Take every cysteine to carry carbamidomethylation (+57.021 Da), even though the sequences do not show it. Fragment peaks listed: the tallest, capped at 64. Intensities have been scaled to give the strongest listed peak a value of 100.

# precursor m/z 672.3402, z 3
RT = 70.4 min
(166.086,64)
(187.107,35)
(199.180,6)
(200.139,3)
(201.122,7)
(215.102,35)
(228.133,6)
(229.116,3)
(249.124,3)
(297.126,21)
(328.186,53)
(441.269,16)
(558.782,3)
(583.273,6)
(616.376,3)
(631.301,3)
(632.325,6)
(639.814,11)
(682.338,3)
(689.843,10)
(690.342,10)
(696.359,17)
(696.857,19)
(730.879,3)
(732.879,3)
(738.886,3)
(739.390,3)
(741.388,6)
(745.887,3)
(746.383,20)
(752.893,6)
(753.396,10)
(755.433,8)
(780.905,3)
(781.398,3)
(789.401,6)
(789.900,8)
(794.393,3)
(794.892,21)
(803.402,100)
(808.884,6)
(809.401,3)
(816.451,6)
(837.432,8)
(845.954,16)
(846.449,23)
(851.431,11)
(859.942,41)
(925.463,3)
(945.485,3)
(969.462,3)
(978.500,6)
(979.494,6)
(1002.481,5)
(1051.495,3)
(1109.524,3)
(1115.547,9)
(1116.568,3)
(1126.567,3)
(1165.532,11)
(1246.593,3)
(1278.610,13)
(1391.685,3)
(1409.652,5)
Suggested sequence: DVLIYHKQEHDLNIMF
How sure: secure, 99%
Molecular formula: C92H139N23O26S
Mass error: +0.3 ppm
Protein's organism: Nasonia vitripennis
Neutral mass: 2013.999 Da
Residues whose order the peaks leave open: D1-V2, Y5-H6, K7-H10
Interpreted peaks:
(166.086,64) = y1
(187.107,35) = a2
(199.180,6) = unassigned
(200.139,3) = internal-LN-CO
(201.122,7) = internal-DL-CO
(215.102,35) = b2
(228.133,6) = internal-LN
(229.116,3) = internal-DL
(249.124,3) = unassigned
(297.126,21) = y2
(328.186,53) = b3
(441.269,16) = b4
(558.782,3) = unassigned
(583.273,6) = unassigned
(616.376,3) = unassigned
(631.301,3) = unassigned
(632.325,6) = b10 2+
(639.814,11) = unassigned
(682.338,3) = unassigned
(689.843,10) = b11 2+
(690.342,10) = b11 2+ isotope
(696.359,17) = unassigned
(696.857,19) = unassigned
(730.879,3) = unassigned
(732.879,3) = unassigned
(738.886,3) = unassigned
(739.390,3) = unassigned
(741.388,6) = b6
(745.887,3) = unassigned
(746.383,20) = b12 2+
(752.893,6) = unassigned
(753.396,10) = unassigned
(755.433,8) = unassigned
(780.905,3) = unassigned
(781.398,3) = unassigned
(789.401,6) = unassigned
(789.900,8) = unassigned
(794.393,3) = b13-H2O 2+
(794.892,21) = b13-NH3 2+
(803.402,100) = b13 2+
(808.884,6) = unassigned
(809.401,3) = unassigned
(816.451,6) = unassigned
(837.432,8) = unassigned
(845.954,16) = unassigned
(846.449,23) = unassigned
(851.431,11) = b14-NH3 2+
(859.942,41) = b14 2+
(925.463,3) = b15 2+
(945.485,3) = unassigned
(969.462,3) = unassigned
(978.500,6) = unassigned
(979.494,6) = unassigned
(1002.481,5) = unassigned
(1051.495,3) = unassigned
(1109.524,3) = unassigned
(1115.547,9) = unassigned
(1116.568,3) = unassigned
(1126.567,3) = unassigned
(1165.532,11) = unassigned
(1246.593,3) = unassigned
(1278.610,13) = unassigned
(1391.685,3) = unassigned
(1409.652,5) = unassigned

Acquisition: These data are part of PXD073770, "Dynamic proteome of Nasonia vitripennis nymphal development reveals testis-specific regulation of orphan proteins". Taxonomy: Nasonia vitripennis. Digestion was done with trypsin. Note that the instrument was Q Exactive HF.